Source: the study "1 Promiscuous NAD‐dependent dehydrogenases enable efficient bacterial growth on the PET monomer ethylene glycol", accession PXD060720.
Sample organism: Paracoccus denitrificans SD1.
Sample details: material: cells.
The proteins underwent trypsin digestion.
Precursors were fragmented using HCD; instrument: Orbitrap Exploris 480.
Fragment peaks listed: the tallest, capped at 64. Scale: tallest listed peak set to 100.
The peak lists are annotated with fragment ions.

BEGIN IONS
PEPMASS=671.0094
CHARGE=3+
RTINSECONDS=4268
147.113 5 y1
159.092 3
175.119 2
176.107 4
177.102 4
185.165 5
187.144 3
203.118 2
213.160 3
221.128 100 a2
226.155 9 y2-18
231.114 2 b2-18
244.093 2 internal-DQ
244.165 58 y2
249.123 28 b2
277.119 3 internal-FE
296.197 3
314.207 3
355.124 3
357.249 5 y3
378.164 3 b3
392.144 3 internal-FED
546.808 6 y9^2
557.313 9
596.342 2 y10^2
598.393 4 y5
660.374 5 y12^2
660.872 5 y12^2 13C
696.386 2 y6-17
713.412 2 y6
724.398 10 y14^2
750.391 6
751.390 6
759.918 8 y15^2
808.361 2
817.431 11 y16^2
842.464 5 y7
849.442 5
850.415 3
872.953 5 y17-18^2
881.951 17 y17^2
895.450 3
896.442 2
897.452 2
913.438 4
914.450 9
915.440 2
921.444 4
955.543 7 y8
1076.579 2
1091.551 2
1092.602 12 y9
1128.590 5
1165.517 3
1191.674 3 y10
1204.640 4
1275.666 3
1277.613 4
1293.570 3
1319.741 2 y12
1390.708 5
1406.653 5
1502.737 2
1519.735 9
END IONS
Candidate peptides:
* TFEDAGAGAVHLEDQLLPK 0.99
PTMs: none
Theoretical neutral mass: 2010.0058 Da
Error: +0.3 ppm
Bonds covered: 14 of 18
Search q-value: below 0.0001
Protein: Methylisocitrate lyase (Pden_1346, A1B1Q6)
Residues: 110-128
Measured neutral mass: 2010.006 Da
Order not fixed by the main ion series: T1-F2, G6-A7, G8-A9, Q15-L16